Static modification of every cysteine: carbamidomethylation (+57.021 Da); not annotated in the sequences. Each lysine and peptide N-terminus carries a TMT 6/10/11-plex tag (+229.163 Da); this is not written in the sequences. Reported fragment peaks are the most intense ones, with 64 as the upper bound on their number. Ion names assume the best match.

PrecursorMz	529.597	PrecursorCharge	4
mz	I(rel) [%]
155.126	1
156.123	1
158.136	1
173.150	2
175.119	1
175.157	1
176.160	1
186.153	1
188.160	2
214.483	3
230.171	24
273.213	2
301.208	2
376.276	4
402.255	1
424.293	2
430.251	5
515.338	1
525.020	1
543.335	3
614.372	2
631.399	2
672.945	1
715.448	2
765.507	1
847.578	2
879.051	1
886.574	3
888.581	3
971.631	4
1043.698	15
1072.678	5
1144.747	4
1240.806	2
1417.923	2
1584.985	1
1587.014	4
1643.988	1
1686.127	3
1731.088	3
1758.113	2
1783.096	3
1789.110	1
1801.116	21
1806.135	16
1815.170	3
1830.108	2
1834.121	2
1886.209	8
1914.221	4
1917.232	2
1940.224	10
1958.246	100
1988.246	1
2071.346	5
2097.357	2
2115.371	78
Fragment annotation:
376.28  y1+ +K
847.58  y3+ +NK
424.29  y3++
1043.70  y5+ +PV
1144.75  y6+ +T
525.02  y8+++ +AK
1686.13  y9+ +L
1815.17  y10+ +E
301.21  b1+ +A
430.25  b2+ +E
543.34  b3+ +L
614.37  b4+ +A
971.63  b5+ +K
1072.68  b6+ +T
273.21  a1+
402.26  a2+
515.34  a3+
2115.37  precursor+
230.17  intact tag
Hits:
1) AELAKTPVNKK (99%)
Molecular formula: C85[13C]16H175N19[15N]4O24
Theoretical neutral mass: 2114.3599 Da
Matched intensity: 42%
Bond coverage: 8 of 10
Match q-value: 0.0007
Protein's organism: Homo sapiens
Precursor neutral mass: 2114.359 Da

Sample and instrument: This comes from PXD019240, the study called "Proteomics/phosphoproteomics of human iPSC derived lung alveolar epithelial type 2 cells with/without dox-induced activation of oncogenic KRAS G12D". Organism of origin: Homo sapiens. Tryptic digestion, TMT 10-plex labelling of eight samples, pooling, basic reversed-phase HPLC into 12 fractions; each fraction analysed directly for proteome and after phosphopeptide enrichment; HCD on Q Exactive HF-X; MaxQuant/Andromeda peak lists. Recorded for this sample: strain: iPSC line with NKX2-1 GFP and SFTPC tdTomato reporters; material: iPSC-derived alveolar epithelial type 2 cells; genotype: doxycycline-inducible KRAS G12D in AAVS1; extract: whole proteome; tmt mix: doxycycline vs vehicle. Digestion enzyme: trypsin. Data acquired on Q Exactive HF-X. The peak lists were processed by MaxQuant, which moves fragments of known charge to their 1+ m/z.